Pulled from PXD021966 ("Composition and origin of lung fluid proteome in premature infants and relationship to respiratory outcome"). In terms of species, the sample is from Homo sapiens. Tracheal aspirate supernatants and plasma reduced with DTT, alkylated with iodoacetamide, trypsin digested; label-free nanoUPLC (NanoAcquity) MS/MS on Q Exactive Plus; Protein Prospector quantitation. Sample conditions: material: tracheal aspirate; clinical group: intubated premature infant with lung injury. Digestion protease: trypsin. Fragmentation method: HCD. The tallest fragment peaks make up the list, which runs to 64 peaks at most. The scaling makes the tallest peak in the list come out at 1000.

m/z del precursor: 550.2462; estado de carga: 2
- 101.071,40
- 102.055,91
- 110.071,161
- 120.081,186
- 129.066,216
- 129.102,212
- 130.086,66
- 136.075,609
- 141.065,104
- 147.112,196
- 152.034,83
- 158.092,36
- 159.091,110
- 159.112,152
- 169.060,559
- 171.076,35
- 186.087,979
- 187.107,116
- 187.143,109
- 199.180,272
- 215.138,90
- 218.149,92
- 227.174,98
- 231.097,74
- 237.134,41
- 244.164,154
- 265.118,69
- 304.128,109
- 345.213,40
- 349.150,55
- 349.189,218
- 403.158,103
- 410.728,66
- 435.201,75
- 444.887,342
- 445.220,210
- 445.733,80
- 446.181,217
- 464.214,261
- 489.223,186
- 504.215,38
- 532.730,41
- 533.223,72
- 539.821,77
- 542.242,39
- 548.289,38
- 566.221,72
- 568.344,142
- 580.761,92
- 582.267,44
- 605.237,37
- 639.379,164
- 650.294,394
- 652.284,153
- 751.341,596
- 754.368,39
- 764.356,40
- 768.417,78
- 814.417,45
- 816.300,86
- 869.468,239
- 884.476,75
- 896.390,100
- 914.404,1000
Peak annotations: y1 = 147.112, y2 = 218.149, y3 = 349.189, y4 = 464.214, y5 = 650.294, y6 = 751.341, y7 = 914.404, b2 = 186.087, b3 = 349.150, y1-H2O = 129.102, y1-NH3 = 130.086, y7-H2O = 896.390, b2-NH3 = 169.060, a2 = 158.092, int. YT = 265.118, int. TWD = 403.158, int. YTWD = 566.221, imm(Q) = 101.071, imm(Y) = 136.075, imm(W) = 159.091
Potential peptides: {"GQYTWDMAK": "high"}
Modifications: none
Elemental formula: C49H70N12O15S
Theoretical neutral mass: 1098.4804 Da
Mass error: -2.3 ppm
Intensity explained: 54%
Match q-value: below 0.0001
From protein: Fibrinogen beta chain (FGB, P02675)
Location: 450-458
Taxon: Homo sapiens
Termini: one end was not made by the enzyme
Stretches of unproven order: G1-Q2